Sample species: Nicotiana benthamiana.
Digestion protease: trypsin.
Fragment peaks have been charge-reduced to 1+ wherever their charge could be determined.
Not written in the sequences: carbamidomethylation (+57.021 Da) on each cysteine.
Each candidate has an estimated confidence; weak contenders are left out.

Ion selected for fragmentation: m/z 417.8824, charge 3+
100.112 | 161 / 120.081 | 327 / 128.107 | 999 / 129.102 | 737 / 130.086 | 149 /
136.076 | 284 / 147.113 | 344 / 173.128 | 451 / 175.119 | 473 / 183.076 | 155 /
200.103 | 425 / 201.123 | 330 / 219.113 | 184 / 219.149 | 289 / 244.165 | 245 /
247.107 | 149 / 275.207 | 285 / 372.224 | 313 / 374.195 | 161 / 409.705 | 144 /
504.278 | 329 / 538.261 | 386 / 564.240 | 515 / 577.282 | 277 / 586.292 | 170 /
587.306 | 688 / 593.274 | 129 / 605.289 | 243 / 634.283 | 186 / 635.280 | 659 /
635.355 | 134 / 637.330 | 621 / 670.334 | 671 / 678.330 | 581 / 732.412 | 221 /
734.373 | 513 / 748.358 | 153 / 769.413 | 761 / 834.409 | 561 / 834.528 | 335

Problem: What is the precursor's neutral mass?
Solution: 1250.625 Da, obtained as 3 × (m/z − 1.00728).

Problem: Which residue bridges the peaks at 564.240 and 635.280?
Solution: Difference 71.040, in line with alanine (A) (residue mass 71.037).

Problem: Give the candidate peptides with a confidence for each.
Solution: {"RYEDAINDKK": 0.99}

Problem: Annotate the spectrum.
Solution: [(129.102, "y1-18"), (130.086, "y1-17"), (136.076, "Y immonium"), (147.113, "y1"), (275.207, "y2"), (372.224, "y3-18"), (504.278, "y4"), (564.240, "b4"), (635.280, "b5"), (748.358, "b6")]

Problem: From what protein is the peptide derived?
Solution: Guanylate-binding protein 5-like (LOC104248198, A0A1U7YF30, Nicotiana sylvestris), residues 546 to 555 (shared; other genes: 2).

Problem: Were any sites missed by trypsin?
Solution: n = 2; after R1 and K9.

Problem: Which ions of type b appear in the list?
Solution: b4, b5 and b6.

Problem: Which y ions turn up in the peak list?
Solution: y1, y2 and y4.